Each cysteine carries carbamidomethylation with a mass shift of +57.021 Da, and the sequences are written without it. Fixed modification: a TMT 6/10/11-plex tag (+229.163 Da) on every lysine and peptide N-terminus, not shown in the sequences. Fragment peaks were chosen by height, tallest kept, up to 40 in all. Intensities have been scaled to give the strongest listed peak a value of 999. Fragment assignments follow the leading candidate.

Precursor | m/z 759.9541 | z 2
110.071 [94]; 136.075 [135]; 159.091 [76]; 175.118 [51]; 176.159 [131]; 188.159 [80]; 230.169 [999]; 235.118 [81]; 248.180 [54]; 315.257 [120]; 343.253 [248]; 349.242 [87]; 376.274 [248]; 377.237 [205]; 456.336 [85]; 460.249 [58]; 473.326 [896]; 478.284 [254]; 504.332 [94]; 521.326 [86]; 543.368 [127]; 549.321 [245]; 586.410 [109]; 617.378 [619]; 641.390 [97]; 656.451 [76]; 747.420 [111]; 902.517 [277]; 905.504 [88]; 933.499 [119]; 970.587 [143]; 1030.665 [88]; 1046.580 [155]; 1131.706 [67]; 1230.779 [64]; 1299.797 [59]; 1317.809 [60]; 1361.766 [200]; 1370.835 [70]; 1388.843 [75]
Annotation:
376.274,y1 +K
617.378,y4 +PGS
343.253,b1 +I
456.336,b2 +L
543.368,b3 +S
656.451,b4 +I
902.517,b6 +MD
315.257,a1
230.169,whole tag
Candidates, best first:
1. ILSIMDPGSK, 99%
Elemental formula: C62[13C]8H121N13[15N]2O19S | Monoisotopic mass: 1517.8893 Da | Matched intensity: 40% | Backbone bonds with an ion: 6 of 9 | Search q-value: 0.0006 | Organism: Nematostella vectensis

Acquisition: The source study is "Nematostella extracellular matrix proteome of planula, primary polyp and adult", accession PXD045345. The specimen is from Nematostella vectensis. Recorded for this sample: material: decellularized mesoglea (extracellular matrix). Proteins were proteolysed with trypsin. Recorded on Q Exactive.